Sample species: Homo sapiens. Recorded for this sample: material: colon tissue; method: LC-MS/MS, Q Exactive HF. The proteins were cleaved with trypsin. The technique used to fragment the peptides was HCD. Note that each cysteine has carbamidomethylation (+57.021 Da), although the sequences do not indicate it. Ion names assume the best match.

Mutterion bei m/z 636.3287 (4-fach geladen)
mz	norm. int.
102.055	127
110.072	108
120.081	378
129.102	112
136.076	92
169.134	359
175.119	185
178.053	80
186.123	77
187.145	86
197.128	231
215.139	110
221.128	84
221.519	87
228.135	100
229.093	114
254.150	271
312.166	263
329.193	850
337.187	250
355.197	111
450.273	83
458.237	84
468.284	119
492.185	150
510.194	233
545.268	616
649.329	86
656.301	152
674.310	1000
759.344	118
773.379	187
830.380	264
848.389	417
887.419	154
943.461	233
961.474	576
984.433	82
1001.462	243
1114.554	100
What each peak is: y(1)+ +R (175.12), y(3)+ +PG (329.19), y(4)+ +E (458.24), y(5)+ +S (545.27), y(6)+ +E (674.31), y(7)+ +V (773.38), y(8)+ +N (887.42), y(9)+ +N (1001.46), y(10)+ +I (1114.55), b(5)+ (510.19), b(9)+ (848.39), b(10)+ +L (961.47), y(3)-NH3+ (312.17), y(6)-H2O+ (656.30), y(9)-NH3+ (984.43), b(5)-H2O+ (492.19), b(8)-H2O+ (759.34), b(9)-H2O+ (830.38), b(10)-H2O+ (943.46), b(14)-H2O++ (649.33), a(1)+ (102.06), int. PV-CO (169.13), int. TL-CO (187.15), int. PV (197.13), int. TL (215.14), int. IN (228.14), int. NN (229.09), int. PVG (254.15), int. PVGT (355.20), int. PVGTL (468.28), H immonium (110.07)
Assignment: EGDAHPLGALPVGTLINNVESEPGR
Reliability: 0.99
Mods: none
Elemental formula: C109H176N32O38
Calculated mass: 2541.2823 Da
Mass error: +1.3 ppm
Matched intensity: 86%
Cleavages seen: 12 of 24
Source protein: Large ribosomal subunit protein uL2m (MRPL2, Q5T653)
Protein's organism: Homo sapiens